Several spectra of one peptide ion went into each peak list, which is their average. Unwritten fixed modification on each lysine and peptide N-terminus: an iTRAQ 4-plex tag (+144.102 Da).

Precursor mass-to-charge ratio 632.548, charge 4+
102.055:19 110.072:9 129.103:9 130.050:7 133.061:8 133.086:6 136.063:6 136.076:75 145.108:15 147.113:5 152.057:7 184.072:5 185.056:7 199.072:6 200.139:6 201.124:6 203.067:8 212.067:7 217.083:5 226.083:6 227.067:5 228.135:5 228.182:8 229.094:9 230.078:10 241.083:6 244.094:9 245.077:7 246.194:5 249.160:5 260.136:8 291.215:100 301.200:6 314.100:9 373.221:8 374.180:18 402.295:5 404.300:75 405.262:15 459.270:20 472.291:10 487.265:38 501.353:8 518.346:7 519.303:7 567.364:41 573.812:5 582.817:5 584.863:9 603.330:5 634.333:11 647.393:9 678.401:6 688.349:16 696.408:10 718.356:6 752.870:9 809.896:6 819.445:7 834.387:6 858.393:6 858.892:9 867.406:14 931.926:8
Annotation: y1 = 291.215; y2 = 404.300; y3 = 567.364; y4 = 696.408; b1 = 260.136; b2 = 374.180; b3 = 487.265; b4 = 634.333; y4-H2O = 678.401; b8-H3PO4++ = 573.812; b10-H3PO4++ = 688.349; b11-H3PO4++ = 752.870; b12-H3PO4++ = 809.896; b13-H3PO4++ = 867.406; b14-H3PO4++ = 931.926; a3 = 459.270; internal NI-CO = 200.139; internal DE-CO = 217.083; internal NE-H2O = 226.083; internal DE-H2O = 227.067; internal NI = 228.135; internal DN = 230.078; internal NE = 244.094; internal DE = 245.077; Imm-E = 102.055; Imm-Y = 136.076; cleaved tag = 145.108
Peptide matches:
1. DNIFGNKS[Phospho]DNENDEYLK | very high, 99%
PTMs: phosphorylation on S8
Chemical formula: C97[13C]9H164N26[15N]3O40P
Monoisotopic mass: 2526.1641 Da
Explained intensity: 67%
Order not shown by the fragments: G5-D13

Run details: The specimen is from Plasmodium falciparum. Fragmentation type: HCD.